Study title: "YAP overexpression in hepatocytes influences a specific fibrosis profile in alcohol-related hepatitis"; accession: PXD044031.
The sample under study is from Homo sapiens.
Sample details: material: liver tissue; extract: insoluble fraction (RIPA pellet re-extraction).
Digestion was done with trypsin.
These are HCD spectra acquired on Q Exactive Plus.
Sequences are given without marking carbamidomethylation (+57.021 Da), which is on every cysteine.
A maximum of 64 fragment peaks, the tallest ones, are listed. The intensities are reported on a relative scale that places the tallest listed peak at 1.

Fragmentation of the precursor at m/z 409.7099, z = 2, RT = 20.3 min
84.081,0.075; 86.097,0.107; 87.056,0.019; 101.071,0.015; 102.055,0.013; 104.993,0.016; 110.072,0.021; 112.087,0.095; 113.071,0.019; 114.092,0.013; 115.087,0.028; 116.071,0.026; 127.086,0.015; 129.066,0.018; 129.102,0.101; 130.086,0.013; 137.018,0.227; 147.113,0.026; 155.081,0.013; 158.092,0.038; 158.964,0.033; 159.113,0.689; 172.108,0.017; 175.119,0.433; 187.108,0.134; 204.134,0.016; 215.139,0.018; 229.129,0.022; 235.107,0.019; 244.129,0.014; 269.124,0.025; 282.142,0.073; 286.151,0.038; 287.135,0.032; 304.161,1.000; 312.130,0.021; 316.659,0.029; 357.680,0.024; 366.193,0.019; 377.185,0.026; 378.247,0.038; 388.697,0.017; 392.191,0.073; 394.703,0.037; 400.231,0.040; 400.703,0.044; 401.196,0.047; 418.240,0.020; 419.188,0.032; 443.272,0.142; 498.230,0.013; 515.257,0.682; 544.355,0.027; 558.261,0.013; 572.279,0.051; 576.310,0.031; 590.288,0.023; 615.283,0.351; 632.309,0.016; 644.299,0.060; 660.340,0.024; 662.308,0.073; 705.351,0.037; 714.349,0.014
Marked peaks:
imm E 102.055
imm R-NH3 112.087
y1-NH3+ 158.092
a2+ 159.113
y1+ 175.119
b2+ 187.108
b3+ 244.129
y2-H2O+ 286.151
y2-NH3+ 287.135
y2+ 304.161
y5++ 316.659
y6-NH3++ 357.680
y6++ 366.193
b4+ 400.231
parent-H2O++ 400.703
parent-NH3++ 401.196
y3+ 419.188
b5-NH3+ 498.230
b5+ 515.257
y4-NH3+ 558.261
y5-NH3+ 615.283
y5+ 632.309
b6+ 644.299
y6-NH3+ 714.349
Putative IDs: {"SVGRDER": 0.99}
Mods: none
Theoretical neutral mass: 817.4042 Da
Precursor error: +1.2 ppm
Share of listed intensity explained: 71%
Cleavages seen: 6 of 6
Protein's organism: Homo sapiens
Neutral mass: 817.405 Da
Residues the ladder does not order: none